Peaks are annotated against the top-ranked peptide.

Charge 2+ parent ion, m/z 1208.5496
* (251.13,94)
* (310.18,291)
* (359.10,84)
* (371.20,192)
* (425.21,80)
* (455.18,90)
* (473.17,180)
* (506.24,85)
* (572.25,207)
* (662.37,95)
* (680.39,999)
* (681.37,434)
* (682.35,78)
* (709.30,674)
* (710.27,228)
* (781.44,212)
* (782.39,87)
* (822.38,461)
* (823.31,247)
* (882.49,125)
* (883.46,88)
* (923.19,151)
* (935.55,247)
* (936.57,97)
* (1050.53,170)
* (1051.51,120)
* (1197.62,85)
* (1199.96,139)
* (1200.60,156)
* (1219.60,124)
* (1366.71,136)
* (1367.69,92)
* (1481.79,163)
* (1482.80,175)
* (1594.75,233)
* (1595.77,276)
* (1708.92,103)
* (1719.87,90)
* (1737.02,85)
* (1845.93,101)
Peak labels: y2 310.18, y3 425.21, y6 680.39, y7 781.44, y8 882.49, y11 1219.60, y12 1366.71, y13 1481.79, y14 1594.75, y16(2+) 923.19, b4 359.10, b5 473.17, b6 572.25, b7 709.30, b8 822.38, b9 935.55, b10 1050.53, b11 1197.62, y6-H2O 662.37, b5-H2O 455.18, b16-NH3 1719.87, y6 isotope 681.37, b7 isotope 710.27, y7 isotope 782.39, b8 isotope 823.31, y8 isotope 883.46, b9 isotope 936.57, b10 isotope 1051.51, y12 isotope 1367.69, y13 isotope 1482.80, y14 isotope 1595.77
Best match: [+27.9949]-ASGDNVHIIDFSSYTTPGTDYK
P(correct): 85%
Mass error: -0.8 ppm
Intensity explained: 87%
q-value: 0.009
Species: Ruminiclostridium cellulolyticum

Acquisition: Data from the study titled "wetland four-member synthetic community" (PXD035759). Conditions of this sample: organism: Ruminiclostridium cellulolyticum + Desulfovibrio vulgaris + Methanospirillum hungatei + Methanosaeta concilii; strain: H10 + Hildenborough + JF-1 + GP6; material: cells (quad-culture cell pellet); medium: modified VM medium with 10 g/L cellulose. Peptides were generated by digestion with trypsin. For these measurements the instrument was LTQ Orbitrap Elite and fragmentation was done by HCD. Low-resolution MS/MS; allow 0.5 m/z on fragment masses.